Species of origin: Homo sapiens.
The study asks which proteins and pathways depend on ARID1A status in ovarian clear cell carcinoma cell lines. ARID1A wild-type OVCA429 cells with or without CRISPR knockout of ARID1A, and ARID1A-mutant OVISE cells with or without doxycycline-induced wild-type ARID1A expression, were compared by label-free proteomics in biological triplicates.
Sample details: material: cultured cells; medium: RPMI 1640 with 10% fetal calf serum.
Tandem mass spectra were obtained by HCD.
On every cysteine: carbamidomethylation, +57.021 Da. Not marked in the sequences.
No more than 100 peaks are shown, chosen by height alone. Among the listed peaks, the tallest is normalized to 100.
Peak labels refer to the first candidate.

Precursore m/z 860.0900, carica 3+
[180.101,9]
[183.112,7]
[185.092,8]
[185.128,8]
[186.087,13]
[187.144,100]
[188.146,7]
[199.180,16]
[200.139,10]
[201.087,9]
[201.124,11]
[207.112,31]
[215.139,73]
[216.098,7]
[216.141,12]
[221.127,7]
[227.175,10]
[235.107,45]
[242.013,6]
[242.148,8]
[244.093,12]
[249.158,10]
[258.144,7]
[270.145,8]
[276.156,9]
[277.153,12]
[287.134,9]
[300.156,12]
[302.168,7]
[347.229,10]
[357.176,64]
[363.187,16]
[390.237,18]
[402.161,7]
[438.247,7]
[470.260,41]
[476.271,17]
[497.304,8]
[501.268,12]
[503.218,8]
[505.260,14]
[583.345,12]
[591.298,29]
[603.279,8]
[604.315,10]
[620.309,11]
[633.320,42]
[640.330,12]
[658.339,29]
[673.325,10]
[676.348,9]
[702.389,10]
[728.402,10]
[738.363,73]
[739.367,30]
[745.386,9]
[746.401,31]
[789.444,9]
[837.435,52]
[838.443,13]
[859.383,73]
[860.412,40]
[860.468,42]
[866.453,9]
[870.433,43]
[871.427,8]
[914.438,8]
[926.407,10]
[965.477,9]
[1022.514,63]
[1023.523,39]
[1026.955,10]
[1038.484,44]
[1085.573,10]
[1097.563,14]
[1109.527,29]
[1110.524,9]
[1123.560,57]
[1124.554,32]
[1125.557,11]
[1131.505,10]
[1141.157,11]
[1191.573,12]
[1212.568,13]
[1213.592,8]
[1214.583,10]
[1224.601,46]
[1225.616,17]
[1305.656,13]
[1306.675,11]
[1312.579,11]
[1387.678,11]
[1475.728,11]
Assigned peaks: 183.11 internal-LS-H2O, 186.09 internal-NA, 187.14 a(2), 188.15 a(2) iso1, 199.18 internal-LL-CO, 201.12 internal-LS, 215.14 b(2), 216.10 internal-TN, 216.14 b(2) iso1, 227.18 internal-LL, 258.14 y(2)-H2O, 276.16 y(2), 287.13 internal-TNA, 302.17 b(3), 363.19 y(3), 402.16 internal-TNAD, 476.27 y(4), 591.30 y(5), 658.34 b(7)-H2O, 676.35 b(7), 738.36 y(6), 739.37 y(6) iso1, 789.44 b(8), 837.44 y(7), 838.44 y(7) iso1, 965.48 y(8), 1022.51 y(9), 1023.52 y(9) iso1, 1123.56 y(10), 1124.55 y(10) iso1, 1125.56 y(10) iso2, 1224.60 y(11), 1387.68 y(12)
Hits:
1. TLSSSSLLTNADYTTGQVFDLSEK as its M+1 isotope (prob. 0.70)
2. TLSSSSLLTN[Deamidated]ADYTTGQVFDLSEK (prob. 0.20)
Protein match: COP9 signalosome complex subunit 5 (COPS5, Q92905); Residues: 249-272; Taxon: Homo sapiens; Neutral mass: 2577.248 Da (M+1 peak)